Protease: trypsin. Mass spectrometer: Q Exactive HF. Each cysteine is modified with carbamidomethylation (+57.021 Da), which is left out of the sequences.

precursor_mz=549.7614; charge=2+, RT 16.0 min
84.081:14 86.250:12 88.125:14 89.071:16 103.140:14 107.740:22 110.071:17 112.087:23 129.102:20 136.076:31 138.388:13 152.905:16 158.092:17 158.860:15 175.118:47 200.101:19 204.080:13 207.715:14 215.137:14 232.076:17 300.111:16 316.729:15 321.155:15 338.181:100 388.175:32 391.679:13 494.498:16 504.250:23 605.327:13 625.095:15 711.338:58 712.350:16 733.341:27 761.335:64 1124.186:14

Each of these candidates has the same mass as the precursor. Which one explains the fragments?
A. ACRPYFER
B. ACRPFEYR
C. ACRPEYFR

It's B: ACRPFEYR. Matched fragment ions of the b and y series: 4 for A, 6 for B and 4 for C.

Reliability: very likely
Ion assignments: 338.181 -> y2, 761.335 -> b6, 711.338 -> y5, 175.118 -> y1, 388.175 -> b3, 136.076 -> immonium Y, 733.341 -> a6, 112.087 -> immonium R-17, 232.076 -> b2, 158.092 -> y1-17, 321.155 -> y2-17, 204.080 -> a2